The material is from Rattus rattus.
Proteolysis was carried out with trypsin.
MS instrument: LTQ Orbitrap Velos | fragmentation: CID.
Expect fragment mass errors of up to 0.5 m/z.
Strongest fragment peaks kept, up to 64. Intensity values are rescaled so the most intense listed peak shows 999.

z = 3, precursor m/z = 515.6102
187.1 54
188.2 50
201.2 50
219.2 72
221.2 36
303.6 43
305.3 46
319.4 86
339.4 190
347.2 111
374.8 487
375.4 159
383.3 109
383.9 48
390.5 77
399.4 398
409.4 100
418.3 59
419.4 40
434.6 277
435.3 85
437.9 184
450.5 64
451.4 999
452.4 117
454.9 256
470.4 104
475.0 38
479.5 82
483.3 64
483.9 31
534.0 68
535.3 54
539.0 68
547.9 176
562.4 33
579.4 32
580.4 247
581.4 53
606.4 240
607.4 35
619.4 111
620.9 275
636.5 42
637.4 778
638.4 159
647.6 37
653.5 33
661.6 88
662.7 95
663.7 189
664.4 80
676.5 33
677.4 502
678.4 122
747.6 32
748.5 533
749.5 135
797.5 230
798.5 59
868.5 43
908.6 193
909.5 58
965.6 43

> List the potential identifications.
(itraq8)-ETAAAC(cam)GEK(itraq8)
Confidence: 0.99

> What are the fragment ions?
319.4: y3++, 339.4: b4++, 374.8: b5++, 399.4: y4++, 451.4: y1, 452.4: y1 iso1, 454.9: b6++, 470.4: y6++, 535.3: b2, 562.4: y2-H2O, 580.4: y2, 581.4: y2 iso1, 606.4: b3, 607.4: b3 iso1, 619.4: y3-H2O, 637.4: y3, 638.4: y3 iso1, 677.4: b4, 678.4: b4 iso1, 748.5: b5, 749.5: b5 iso1, 797.5: y4, 798.5: y4 iso1, 868.5: y5, 908.6: b6, 909.5: b6 iso1, 965.6: b7